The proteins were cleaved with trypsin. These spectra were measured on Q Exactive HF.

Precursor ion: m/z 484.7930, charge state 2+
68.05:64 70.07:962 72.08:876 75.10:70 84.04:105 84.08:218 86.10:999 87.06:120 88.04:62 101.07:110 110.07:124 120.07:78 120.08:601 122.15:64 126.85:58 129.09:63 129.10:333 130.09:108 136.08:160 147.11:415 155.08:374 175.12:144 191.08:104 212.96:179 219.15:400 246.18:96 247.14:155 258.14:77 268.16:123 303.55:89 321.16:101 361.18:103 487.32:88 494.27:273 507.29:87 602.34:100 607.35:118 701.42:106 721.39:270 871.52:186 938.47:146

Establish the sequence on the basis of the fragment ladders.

The 2+ precursor ion, m/z 484.7930, has neutral mass 967.571 Da.

Beginning at water plus a proton (19.018), read the y ions from the C-terminus:
y1 147.11: +128.09 = K
y2 246.18: +99.07 = V
y4 487.32: +241.14 = perhaps L/I + Q (order unknown)
y5 602.34: +115.02 = D
y6 701.42: +99.08 = V
y8 871.52: +170.10 = perhaps A + V, or G + L/I (order unknown)
Step from the final y ion to the whole peptide (MH+): 97.06 = P

With a proton (1.007) as the starting point, the b ladder from the N-terminus reads:
b2 155.08: +154.07 = perhaps G + P (order unknown)
b3 268.16: +113.08 = L/I

b 155.08 plus y 871.52 differs from the neutral mass plus two protons by 57.01 = G

Combined: PGLVD<241.14>VK. These steps give only the mass of each gap. Mass does not tell L from I, so L stands for either.

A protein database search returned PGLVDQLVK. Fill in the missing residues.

The gap of 241.14 is QL, calculated 241.143.
The peptide's calculated mass is 967.570 Da.

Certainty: 99%
Peak labels:
70.07	imm. P
72.08	imm. V
84.04	imm. Q-NH3
84.08	imm. K-NH3
86.10	imm. L/I
88.04	imm. D
101.07	imm. Q
129.10	y1-H2O
130.09	y1-NH3
147.11	y1
155.08	b2
246.18	y2
268.16	b3
487.32	y4
602.34	y5
701.42	y6
871.52	y8